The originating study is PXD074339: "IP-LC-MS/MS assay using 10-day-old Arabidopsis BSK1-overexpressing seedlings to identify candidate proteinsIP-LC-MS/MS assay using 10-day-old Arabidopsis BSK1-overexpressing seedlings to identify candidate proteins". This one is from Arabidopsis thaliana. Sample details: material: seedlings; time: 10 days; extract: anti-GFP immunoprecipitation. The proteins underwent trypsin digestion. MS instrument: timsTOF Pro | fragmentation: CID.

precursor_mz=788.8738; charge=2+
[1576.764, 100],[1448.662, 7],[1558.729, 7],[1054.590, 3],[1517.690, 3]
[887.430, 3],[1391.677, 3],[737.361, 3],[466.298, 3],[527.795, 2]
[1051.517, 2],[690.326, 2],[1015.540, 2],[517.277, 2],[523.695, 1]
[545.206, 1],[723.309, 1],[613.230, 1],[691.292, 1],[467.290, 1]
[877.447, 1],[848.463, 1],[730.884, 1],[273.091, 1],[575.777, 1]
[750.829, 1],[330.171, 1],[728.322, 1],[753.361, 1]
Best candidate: ANFNDKYEEYRK, 90%
Modified residues: none | Formula: C70H101N19O23 | Calculated mass: 1575.7318 Da | Mass error: +0.8 ppm | Share of listed intensity explained: 8% | Observed mass: 1575.733 Da | Stretches of unproven order: F3-D5, Y7-K12
Ion assignments:
* 545.206 = b5-NH3
* 690.326 = b6
* 753.361 = y11 2+
* 887.430 = y6
* 1015.540 = y7
* 1391.677 = y10